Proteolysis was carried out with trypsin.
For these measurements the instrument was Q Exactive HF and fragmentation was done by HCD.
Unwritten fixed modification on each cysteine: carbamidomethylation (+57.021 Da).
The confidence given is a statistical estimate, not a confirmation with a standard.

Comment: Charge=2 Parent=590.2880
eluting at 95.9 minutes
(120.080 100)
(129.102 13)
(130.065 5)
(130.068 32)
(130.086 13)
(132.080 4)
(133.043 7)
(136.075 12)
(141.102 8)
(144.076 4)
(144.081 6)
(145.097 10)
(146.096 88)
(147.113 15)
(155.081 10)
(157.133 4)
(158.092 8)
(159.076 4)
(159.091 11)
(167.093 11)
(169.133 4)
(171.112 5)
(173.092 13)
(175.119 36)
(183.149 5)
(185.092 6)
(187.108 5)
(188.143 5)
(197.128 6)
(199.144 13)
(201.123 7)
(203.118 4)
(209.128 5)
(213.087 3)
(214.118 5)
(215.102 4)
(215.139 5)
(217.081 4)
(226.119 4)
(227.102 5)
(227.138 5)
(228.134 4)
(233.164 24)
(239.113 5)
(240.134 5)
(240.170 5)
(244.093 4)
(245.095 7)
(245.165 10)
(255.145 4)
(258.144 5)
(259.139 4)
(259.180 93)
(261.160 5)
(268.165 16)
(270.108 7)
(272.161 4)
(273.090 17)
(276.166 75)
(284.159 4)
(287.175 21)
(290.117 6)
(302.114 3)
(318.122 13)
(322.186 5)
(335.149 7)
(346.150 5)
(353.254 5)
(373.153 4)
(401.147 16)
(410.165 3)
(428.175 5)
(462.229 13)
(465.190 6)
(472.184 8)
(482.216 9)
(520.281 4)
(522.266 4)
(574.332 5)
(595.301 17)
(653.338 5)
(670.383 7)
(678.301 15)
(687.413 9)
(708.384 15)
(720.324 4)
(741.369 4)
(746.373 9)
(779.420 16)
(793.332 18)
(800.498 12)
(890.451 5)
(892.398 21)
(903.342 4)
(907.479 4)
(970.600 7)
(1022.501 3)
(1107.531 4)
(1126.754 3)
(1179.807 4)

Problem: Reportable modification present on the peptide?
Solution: Yes. On the peptide: an acetaldehyde adduct on the N-terminus.

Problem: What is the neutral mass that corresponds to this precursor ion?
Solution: 1178.561 Da, obtained as 2 × (m/z − 1.00728).

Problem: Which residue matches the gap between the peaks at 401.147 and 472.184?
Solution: The residue matching the gap of 71.037 is alanine (A), residue mass 71.037.

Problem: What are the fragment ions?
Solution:
175.12	y1 +R
335.15	y2 +C
482.22	y3 +F
595.30	y4 +I
708.38	y5 +I
779.42	y6 +A
907.48	y7 +Q
1022.50	y8 +D
273.09	b2 +[+26.0157]-MD
401.15	b3 +Q
472.18	b4 +A
158.09	y1-NH3
318.12	y2-NH3
465.19	y3-NH3
890.45	y7-NH3
130.07	a1
245.10	a2
373.15	a3
120.08	F immonium
133.04	C(cam) immonium

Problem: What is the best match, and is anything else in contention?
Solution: [+26.0157]-MDQAIIFCR
Est. probability: 90%
Alternative assignments: none in contention

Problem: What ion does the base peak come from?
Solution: m/z 120.080 is due to F immonium, that is, the immonium ion of phenylalanine.

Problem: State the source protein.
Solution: ATP-dependent RNA helicase DDX1 (DDX1, Q92499), residues 506 to 514.

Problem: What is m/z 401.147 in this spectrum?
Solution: What appears at m/z 401.147 is b3, namely the first 3 residues (MDQ), charge 1+.

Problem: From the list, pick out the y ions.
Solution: y1, y2, y3, y4, y5, y6, y7 and y8.